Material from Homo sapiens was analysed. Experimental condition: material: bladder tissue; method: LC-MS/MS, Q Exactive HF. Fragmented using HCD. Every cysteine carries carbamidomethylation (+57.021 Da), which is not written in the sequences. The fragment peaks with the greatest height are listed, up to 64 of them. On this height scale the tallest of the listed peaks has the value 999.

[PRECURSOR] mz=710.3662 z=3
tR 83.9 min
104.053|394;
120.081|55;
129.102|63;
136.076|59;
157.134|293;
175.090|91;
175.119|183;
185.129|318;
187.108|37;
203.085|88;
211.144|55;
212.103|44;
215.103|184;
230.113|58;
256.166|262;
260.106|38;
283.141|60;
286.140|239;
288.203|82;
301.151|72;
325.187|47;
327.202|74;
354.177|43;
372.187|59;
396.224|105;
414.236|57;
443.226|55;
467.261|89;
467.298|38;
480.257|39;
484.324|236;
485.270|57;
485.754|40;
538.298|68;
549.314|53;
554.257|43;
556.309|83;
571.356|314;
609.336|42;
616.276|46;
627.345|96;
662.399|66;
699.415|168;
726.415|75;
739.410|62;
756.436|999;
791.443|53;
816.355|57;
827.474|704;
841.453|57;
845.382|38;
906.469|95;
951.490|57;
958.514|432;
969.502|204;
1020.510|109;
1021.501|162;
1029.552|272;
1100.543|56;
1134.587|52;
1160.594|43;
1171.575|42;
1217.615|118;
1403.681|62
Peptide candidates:
1. ALAASAAAVDAGMAMAGQSPVLR 99%
Chemical formula: C89H153N27O29S2; Monoisotopic mass: 2128.0769 Da; Bonds covered: 19 of 22; Neutral mass: 2128.077 Da
Explained peaks:
- imm M, 104.053
- a2, 157.134
- internal MA-28, 175.090
- y1, 175.119
- b2, 185.129
- internal VD-28, 187.108
- internal MA, 203.085
- internal AAS-18, 212.103
- internal VD, 215.103
- internal AAS, 230.113
- b3, 256.166
- internal AGM, 260.106
- internal AVD, 286.140
- y2, 288.203
- internal AASA, 301.151
- b4, 327.202
- b5-18, 396.224
- b5, 414.236
- b6-18, 467.261
- y4-17, 467.298
- y4, 484.324
- b6, 485.270
- b7-18, 538.298
- b7, 556.309
- y5, 571.356
- b8-18, 609.336
- b8, 627.345
- y6, 699.415
- b9, 726.415
- y7-17, 739.410
- y7, 756.436
- y8, 827.474
- b12-18, 951.490
- y9, 958.514
- b12, 969.502
- y10, 1029.552
- b13, 1100.543
- y11, 1160.594
- b14, 1171.575
- y12, 1217.615
- y14, 1403.681